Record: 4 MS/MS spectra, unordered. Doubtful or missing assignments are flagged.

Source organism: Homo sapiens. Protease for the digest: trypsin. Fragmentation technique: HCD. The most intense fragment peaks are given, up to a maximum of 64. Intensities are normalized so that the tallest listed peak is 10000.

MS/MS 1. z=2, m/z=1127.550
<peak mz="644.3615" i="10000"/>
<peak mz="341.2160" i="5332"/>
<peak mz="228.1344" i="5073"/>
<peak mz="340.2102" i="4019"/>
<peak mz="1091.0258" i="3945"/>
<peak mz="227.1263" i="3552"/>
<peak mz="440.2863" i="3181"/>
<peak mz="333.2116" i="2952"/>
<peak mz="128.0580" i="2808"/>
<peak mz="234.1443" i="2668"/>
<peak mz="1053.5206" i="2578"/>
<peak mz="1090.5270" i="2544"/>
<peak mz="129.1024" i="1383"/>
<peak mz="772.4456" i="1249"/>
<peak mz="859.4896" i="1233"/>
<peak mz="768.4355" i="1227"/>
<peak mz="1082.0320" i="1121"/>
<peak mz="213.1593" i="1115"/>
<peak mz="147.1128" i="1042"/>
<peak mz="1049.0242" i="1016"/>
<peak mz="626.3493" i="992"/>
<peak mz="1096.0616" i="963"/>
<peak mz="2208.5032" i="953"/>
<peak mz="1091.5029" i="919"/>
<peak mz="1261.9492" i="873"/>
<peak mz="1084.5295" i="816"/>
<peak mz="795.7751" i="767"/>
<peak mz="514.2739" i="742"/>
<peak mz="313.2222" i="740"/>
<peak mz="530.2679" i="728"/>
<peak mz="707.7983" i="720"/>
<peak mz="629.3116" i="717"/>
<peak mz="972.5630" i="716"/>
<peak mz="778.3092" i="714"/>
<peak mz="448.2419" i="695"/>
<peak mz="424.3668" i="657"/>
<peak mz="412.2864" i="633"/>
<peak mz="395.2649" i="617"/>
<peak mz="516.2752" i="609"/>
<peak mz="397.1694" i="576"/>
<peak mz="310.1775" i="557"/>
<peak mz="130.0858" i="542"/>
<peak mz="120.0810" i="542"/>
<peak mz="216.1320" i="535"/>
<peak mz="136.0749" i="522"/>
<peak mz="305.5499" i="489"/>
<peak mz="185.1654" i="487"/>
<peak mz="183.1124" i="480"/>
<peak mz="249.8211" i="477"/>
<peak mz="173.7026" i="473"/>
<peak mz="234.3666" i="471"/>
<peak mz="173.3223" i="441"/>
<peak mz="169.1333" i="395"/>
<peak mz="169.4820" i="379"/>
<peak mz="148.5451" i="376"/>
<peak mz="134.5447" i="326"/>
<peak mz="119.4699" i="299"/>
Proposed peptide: GAVLVC(cam)DMSSN(deam)FLSKPVDVSK, probability 75%; GAVLVC(cam)DMSSNFLSKPVDVSK isolated at M+1, probability 15%
Either deamidation, or the instrument picked a heavier isotope.
Protein: Phosphoserine aminotransferase (PSAT1, Q9Y617)
Position in protein: 170-190
Fragment annotation for the leading candidate:
<peak mz="644.3615" i="10000"/> y6
<peak mz="341.2160" i="5332"/> b4
<peak mz="228.1344" i="5073"/> b3
<peak mz="340.2102" i="4019"/> ?
<peak mz="1091.0258" i="3945"/> y20-NH3 2+ 13C
<peak mz="227.1263" i="3552"/> ?
<peak mz="440.2863" i="3181"/> b5
<peak mz="333.2116" i="2952"/> y3
<peak mz="128.0580" i="2808"/> ?
<peak mz="234.1443" i="2668"/> y2
<peak mz="1053.5206" i="2578"/> ?
<peak mz="1090.5270" i="2544"/> y20-NH3 2+
<peak mz="129.1024" i="1383"/> y1-H2O
<peak mz="772.4456" i="1249"/> y7
<peak mz="859.4896" i="1233"/> y8
<peak mz="768.4355" i="1227"/> ?
<peak mz="1082.0320" i="1121"/> ?
<peak mz="213.1593" i="1115"/> internal-VL
<peak mz="147.1128" i="1042"/> y1
<peak mz="1049.0242" i="1016"/> ?
<peak mz="626.3493" i="992"/> y6-H2O
<peak mz="1096.0616" i="963"/> ?
<peak mz="2208.5032" i="953"/> ?
<peak mz="1091.5029" i="919"/> ?
<peak mz="1261.9492" i="873"/> ?
<peak mz="1084.5295" i="816"/> ?
<peak mz="795.7751" i="767"/> ?
<peak mz="514.2739" i="742"/> ?
<peak mz="313.2222" i="740"/> a4
<peak mz="530.2679" i="728"/> ?
<peak mz="707.7983" i="720"/> ?
<peak mz="629.3116" i="717"/> ?
<peak mz="972.5630" i="716"/> y9
<peak mz="778.3092" i="714"/> ?
<peak mz="448.2419" i="695"/> y4
<peak mz="424.3668" i="657"/> ?
<peak mz="412.2864" i="633"/> ?
<peak mz="395.2649" i="617"/> ?
<peak mz="516.2752" i="609"/> ?
<peak mz="397.1694" i="576"/> ?
<peak mz="310.1775" i="557"/> ?
<peak mz="130.0858" i="542"/> y1-NH3
<peak mz="120.0810" i="542"/> immonium F
<peak mz="216.1320" i="535"/> y2-H2O
<peak mz="136.0749" i="522"/> ?
<peak mz="305.5499" i="489"/> ?
<peak mz="185.1654" i="487"/> internal-VL-CO
<peak mz="183.1124" i="480"/> ?
<peak mz="249.8211" i="477"/> ?
<peak mz="173.7026" i="473"/> ?
<peak mz="234.3666" i="471"/> ?
<peak mz="173.3223" i="441"/> ?
<peak mz="169.1333" i="395"/> ?
<peak mz="169.4820" i="379"/> ?
<peak mz="148.5451" i="376"/> ?
<peak mz="134.5447" i="326"/> ?
<peak mz="119.4699" i="299"/> ?

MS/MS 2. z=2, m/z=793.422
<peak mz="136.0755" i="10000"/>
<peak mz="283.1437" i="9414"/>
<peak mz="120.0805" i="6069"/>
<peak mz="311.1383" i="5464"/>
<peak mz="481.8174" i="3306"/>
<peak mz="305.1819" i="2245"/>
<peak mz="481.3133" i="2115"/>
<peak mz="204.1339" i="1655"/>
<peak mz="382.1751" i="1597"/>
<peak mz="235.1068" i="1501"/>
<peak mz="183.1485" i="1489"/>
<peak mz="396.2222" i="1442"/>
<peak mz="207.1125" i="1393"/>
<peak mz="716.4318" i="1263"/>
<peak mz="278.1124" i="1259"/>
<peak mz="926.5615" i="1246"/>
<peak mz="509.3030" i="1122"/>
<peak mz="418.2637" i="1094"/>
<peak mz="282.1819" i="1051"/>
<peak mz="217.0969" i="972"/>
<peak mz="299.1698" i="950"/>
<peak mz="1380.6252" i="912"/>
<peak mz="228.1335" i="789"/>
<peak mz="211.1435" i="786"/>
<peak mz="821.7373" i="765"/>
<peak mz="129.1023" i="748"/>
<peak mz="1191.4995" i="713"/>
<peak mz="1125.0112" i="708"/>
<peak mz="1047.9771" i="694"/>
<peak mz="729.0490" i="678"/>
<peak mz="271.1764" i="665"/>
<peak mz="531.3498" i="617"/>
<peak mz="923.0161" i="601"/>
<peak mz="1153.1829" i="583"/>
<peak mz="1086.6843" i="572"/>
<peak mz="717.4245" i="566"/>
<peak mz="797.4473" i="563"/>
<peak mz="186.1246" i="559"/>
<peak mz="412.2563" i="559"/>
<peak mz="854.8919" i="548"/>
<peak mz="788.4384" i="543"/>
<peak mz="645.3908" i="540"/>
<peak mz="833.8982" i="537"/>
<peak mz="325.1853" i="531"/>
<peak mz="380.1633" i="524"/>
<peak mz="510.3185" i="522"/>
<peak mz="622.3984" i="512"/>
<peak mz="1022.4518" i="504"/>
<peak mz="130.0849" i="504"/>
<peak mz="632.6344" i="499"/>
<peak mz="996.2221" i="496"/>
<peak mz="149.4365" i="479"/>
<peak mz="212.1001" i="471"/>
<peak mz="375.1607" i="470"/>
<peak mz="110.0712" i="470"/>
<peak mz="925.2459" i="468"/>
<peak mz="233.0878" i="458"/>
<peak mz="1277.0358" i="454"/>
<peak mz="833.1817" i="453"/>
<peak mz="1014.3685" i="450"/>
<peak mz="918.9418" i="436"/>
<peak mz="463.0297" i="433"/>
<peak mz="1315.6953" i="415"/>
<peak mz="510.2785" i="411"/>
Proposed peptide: FYAYNPLAGGLLTGK isolated at M+1, probability 85%; FYAYN(deam)PLAGGLLTGK, probability 5%
Either deamidation, or the instrument picked a heavier isotope.
Molecular formula: C76H113N17O20
Backbone bonds with an ion: 9 of 14
Fragment annotation for the leading candidate:
<peak mz="136.0755" i="10000"/> immonium Y
<peak mz="283.1437" i="9414"/> a2
<peak mz="120.0805" i="6069"/> immonium F
<peak mz="311.1383" i="5464"/> b2
<peak mz="481.8174" i="3306"/> ?
<peak mz="305.1819" i="2245"/> y3
<peak mz="481.3133" i="2115"/> ?
<peak mz="204.1339" i="1655"/> y2
<peak mz="382.1751" i="1597"/> b3
<peak mz="235.1068" i="1501"/> internal-YA
<peak mz="183.1485" i="1489"/> internal-PL-CO
<peak mz="396.2222" i="1442"/> internal-NPLA
<peak mz="207.1125" i="1393"/> internal-YA-CO
<peak mz="716.4318" i="1263"/> y8
<peak mz="278.1124" i="1259"/> internal-YN
<peak mz="926.5615" i="1246"/> y10
<peak mz="509.3030" i="1122"/> internal-PLAGGL
<peak mz="418.2637" i="1094"/> y4
<peak mz="282.1819" i="1051"/> internal-PLA
<peak mz="217.0969" i="972"/> ?
<peak mz="299.1698" i="950"/> internal-LAGG
<peak mz="1380.6252" i="912"/> ?
<peak mz="228.1335" i="789"/> internal-GGL
<peak mz="211.1435" i="786"/> internal-PL
<peak mz="821.7373" i="765"/> ?
<peak mz="129.1023" i="748"/> y1-H2O
<peak mz="1191.4995" i="713"/> ?
<peak mz="1125.0112" i="708"/> ?
<peak mz="1047.9771" i="694"/> ?
<peak mz="729.0490" i="678"/> ?
<peak mz="271.1764" i="665"/> ?
<peak mz="531.3498" i="617"/> y5
<peak mz="923.0161" i="601"/> ?
<peak mz="1153.1829" i="583"/> ?
<peak mz="1086.6843" i="572"/> ?
<peak mz="717.4245" i="566"/> ?
<peak mz="797.4473" i="563"/> ?
<peak mz="186.1246" i="559"/> y2-H2O
<peak mz="412.2563" i="559"/> ?
<peak mz="854.8919" i="548"/> ?
<peak mz="788.4384" i="543"/> ?
<peak mz="645.3908" i="540"/> y7
<peak mz="833.8982" i="537"/> ?
<peak mz="325.1853" i="531"/> internal-NPL
<peak mz="380.1633" i="524"/> ?
<peak mz="510.3185" i="522"/> ?
<peak mz="622.3984" i="512"/> ?
<peak mz="1022.4518" i="504"/> ?
<peak mz="130.0849" i="504"/> y1-NH3
<peak mz="632.6344" i="499"/> ?
<peak mz="996.2221" i="496"/> ?
<peak mz="149.4365" i="479"/> ?
<peak mz="212.1001" i="471"/> ?
<peak mz="375.1607" i="470"/> ?
<peak mz="110.0712" i="470"/> ?
<peak mz="925.2459" i="468"/> ?
<peak mz="233.0878" i="458"/> ?
<peak mz="1277.0358" i="454"/> ?
<peak mz="833.1817" i="453"/> ?
<peak mz="1014.3685" i="450"/> ?
<peak mz="918.9418" i="436"/> ?
<peak mz="463.0297" i="433"/> ?
<peak mz="1315.6953" i="415"/> ?
<peak mz="510.2785" i="411"/> ?

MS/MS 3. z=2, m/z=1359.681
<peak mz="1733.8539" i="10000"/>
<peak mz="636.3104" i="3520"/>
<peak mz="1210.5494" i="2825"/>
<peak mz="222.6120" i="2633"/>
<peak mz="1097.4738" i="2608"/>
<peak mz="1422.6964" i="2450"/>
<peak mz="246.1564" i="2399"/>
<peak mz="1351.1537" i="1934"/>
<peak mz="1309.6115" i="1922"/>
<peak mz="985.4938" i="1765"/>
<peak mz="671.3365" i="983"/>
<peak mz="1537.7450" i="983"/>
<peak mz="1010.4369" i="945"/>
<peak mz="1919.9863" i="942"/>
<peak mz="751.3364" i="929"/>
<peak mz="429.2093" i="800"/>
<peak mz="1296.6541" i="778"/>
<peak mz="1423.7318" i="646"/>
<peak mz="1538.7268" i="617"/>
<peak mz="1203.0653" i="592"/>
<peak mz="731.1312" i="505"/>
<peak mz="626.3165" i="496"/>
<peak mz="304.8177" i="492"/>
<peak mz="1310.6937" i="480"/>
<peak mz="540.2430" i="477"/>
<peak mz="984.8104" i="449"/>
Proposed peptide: ISNGGLEEGKPVDLVLSC(cam)VDNFEAR, probability 99%
Molecular formula: C116H188N32O41S
Backbone bonds with an ion: 12 of 24
Protein: Ubiquitin-like modifier-activating enzyme 5 (UBA5, Q9GZZ9)
Position in protein: 164-188
Fragment annotation:
<peak mz="1733.8539" i="10000"/> y15
<peak mz="636.3104" i="3520"/> y5
<peak mz="1210.5494" i="2825"/> y10
<peak mz="222.6120" i="2633"/> ?
<peak mz="1097.4738" i="2608"/> y9
<peak mz="1422.6964" i="2450"/> y12
<peak mz="246.1564" i="2399"/> y2
<peak mz="1351.1537" i="1934"/> precursor-NH3 2+
<peak mz="1309.6115" i="1922"/> y11
<peak mz="985.4938" i="1765"/> b10
<peak mz="671.3365" i="983"/> b7
<peak mz="1537.7450" i="983"/> y13
<peak mz="1010.4369" i="945"/> y8
<peak mz="1919.9863" i="942"/> ?
<peak mz="751.3364" i="929"/> y6
<peak mz="429.2093" i="800"/> b5
<peak mz="1296.6541" i="778"/> b13
<peak mz="1423.7318" i="646"/> ?
<peak mz="1538.7268" i="617"/> ?
<peak mz="1203.0653" i="592"/> ?
<peak mz="731.1312" i="505"/> ?
<peak mz="626.3165" i="496"/> ?
<peak mz="304.8177" i="492"/> ?
<peak mz="1310.6937" i="480"/> ?
<peak mz="540.2430" i="477"/> ?
<peak mz="984.8104" i="449"/> ?

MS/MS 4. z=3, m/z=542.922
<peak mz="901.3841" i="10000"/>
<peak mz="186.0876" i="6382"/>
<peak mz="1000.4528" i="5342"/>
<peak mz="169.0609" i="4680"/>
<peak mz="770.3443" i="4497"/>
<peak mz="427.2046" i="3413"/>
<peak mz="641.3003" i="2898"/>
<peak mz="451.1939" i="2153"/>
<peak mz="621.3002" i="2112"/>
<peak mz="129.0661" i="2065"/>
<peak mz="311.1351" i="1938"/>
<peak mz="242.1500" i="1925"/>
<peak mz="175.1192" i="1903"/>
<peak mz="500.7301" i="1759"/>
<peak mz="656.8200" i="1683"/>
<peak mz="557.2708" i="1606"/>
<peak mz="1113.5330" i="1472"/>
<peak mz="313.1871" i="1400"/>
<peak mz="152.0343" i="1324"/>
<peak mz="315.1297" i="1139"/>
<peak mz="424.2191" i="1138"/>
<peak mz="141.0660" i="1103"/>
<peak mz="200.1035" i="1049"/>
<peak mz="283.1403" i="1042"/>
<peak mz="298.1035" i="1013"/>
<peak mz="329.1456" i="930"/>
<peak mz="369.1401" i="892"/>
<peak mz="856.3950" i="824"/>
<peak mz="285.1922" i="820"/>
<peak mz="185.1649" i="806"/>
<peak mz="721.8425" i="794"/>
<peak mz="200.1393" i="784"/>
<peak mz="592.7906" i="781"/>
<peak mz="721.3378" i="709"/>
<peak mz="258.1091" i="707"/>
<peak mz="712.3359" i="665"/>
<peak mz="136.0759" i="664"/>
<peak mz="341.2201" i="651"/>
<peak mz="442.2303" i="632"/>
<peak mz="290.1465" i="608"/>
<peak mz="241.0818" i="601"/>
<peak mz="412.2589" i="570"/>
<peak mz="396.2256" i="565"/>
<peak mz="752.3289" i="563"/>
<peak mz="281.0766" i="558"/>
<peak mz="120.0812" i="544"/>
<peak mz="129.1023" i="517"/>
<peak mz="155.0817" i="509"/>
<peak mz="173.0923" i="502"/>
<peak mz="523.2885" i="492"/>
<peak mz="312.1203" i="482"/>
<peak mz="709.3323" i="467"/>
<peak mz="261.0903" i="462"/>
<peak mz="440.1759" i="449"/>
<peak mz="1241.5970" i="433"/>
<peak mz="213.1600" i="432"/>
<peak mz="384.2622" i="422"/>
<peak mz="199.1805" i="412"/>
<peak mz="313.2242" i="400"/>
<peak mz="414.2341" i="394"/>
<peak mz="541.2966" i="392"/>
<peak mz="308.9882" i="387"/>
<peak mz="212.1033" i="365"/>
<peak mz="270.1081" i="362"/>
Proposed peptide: GQEAGALVMEVDHDR, probability 99%
Molecular formula: C66H107N21O25S
Backbone bonds with an ion: 12 of 14
Protein: Ankyrin repeat domain-containing protein 13D (ANKRD13D, Q6ZTN6)
Position in protein: 179-193
Fragment annotation:
<peak mz="901.3841" i="10000"/> y7
<peak mz="186.0876" i="6382"/> b2
<peak mz="1000.4528" i="5342"/> y8
<peak mz="169.0609" i="4680"/> b2-NH3
<peak mz="770.3443" i="4497"/> y6
<peak mz="427.2046" i="3413"/> y3
<peak mz="641.3003" i="2898"/> y5
<peak mz="451.1939" i="2153"/> y7 2+
<peak mz="621.3002" i="2112"/> y11 2+
<peak mz="129.0661" i="2065"/> internal-AG
<peak mz="311.1351" i="1938"/> internal-QEA-H2O
<peak mz="242.1500" i="1925"/> internal-GAL
<peak mz="175.1192" i="1903"/> y1
<peak mz="500.7301" i="1759"/> y8 2+
<peak mz="656.8200" i="1683"/> y12 2+
<peak mz="557.2708" i="1606"/> y9 2+
<peak mz="1113.5330" i="1472"/> y9
<peak mz="313.1871" i="1400"/> internal-AGAL
<peak mz="152.0343" i="1324"/> ?
<peak mz="315.1297" i="1139"/> b3
<peak mz="424.2191" i="1138"/> ?
<peak mz="141.0660" i="1103"/> ?
<peak mz="200.1035" i="1049"/> internal-AGA
<peak mz="283.1403" i="1042"/> ?
<peak mz="298.1035" i="1013"/> b3-NH3
<peak mz="329.1456" i="930"/> internal-QEA
<peak mz="369.1401" i="892"/> b4-NH3
<peak mz="856.3950" i="824"/> ?
<peak mz="285.1922" i="820"/> ?
<peak mz="185.1649" i="806"/> internal-LV-CO
<peak mz="721.8425" i="794"/> y13 2+ 13C
<peak mz="200.1393" i="784"/> ?
<peak mz="592.7906" i="781"/> y10 2+
<peak mz="721.3378" i="709"/> y13 2+
<peak mz="258.1091" i="707"/> internal-QE
<peak mz="712.3359" i="665"/> y13-H2O 2+
<peak mz="136.0759" i="664"/> ?
<peak mz="341.2201" i="651"/> internal-GALV
<peak mz="442.2303" i="632"/> ?
<peak mz="290.1465" i="608"/> y2
<peak mz="241.0818" i="601"/> ?
<peak mz="412.2589" i="570"/> ?
<peak mz="396.2256" i="565"/> ?
<peak mz="752.3289" i="563"/> y6-H2O
<peak mz="281.0766" i="558"/> ?
<peak mz="120.0812" i="544"/> ?
<peak mz="129.1023" i="517"/> ?
<peak mz="155.0817" i="509"/> ?
<peak mz="173.0923" i="502"/> ?
<peak mz="523.2885" i="492"/> ?
<peak mz="312.1203" i="482"/> ?
<peak mz="709.3323" i="467"/> ?
<peak mz="261.0903" i="462"/> internal-ME
<peak mz="440.1759" i="449"/> ?
<peak mz="1241.5970" i="433"/> y11
<peak mz="213.1600" i="432"/> internal-LV
<peak mz="384.2622" i="422"/> ?
<peak mz="199.1805" i="412"/> ?
<peak mz="313.2242" i="400"/> ?
<peak mz="414.2341" i="394"/> ?
<peak mz="541.2966" i="392"/> ?
<peak mz="308.9882" i="387"/> ?
<peak mz="212.1033" i="365"/> ?
<peak mz="270.1081" i="362"/> ?